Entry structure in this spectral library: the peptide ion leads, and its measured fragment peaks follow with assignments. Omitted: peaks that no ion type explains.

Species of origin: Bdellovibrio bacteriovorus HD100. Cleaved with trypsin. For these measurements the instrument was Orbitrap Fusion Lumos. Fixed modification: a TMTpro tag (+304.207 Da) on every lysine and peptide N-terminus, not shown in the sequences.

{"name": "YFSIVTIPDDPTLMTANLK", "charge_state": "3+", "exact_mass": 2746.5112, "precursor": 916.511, "m_z": [305.216, 328.113, 451.319, 468.275, 526.213, 564.403, 615.346, 639.297, 678.445, 684.366, 702.375, 749.484, 797.453, 815.460, 850.530, 914.527, 981.574, 997.566, 1015.575, 1110.646, 1128.660, 1292.752, 1619.865], "RelativeIntensity": [10, 64, 100, 22, 25, 43, 18, 25, 68, 18, 69, 38, 30, 90, 68, 55, 42, 98, 53, 80, 30, 15, 16], "assignment": ["intact tag", "internal PDD", "y1", "b1", "internal PDDPT", "y2", "b2", "internal PDDPTL", "y3", "b3-H2O", "b3", "y4", "b4-H2O", "b4", "y5", "b5", "y6", "b6-H2O", "b6", "b7-H2O", "b7", "y9", "y12"]}
How sure: very high, 99%

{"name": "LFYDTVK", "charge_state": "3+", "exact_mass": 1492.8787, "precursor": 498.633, "m_z": [136.075, 279.097, 305.213, 390.303, 418.297, 451.319, 537.371, 550.387, 565.365, 651.433, 700.432, 728.429, 843.456, 926.492], "RelativeIntensity": [30, 5, 15, 11, 55, 100, 8, 23, 59, 7, 4, 13, 23, 7], "assignment": ["Y immonium", "internal YD", "intact tag", "a1", "b1", "y1", "a2", "y2", "b2", "y3", "a3", "b3", "b4", "b5-H2O"]}
How sure: very high, 99%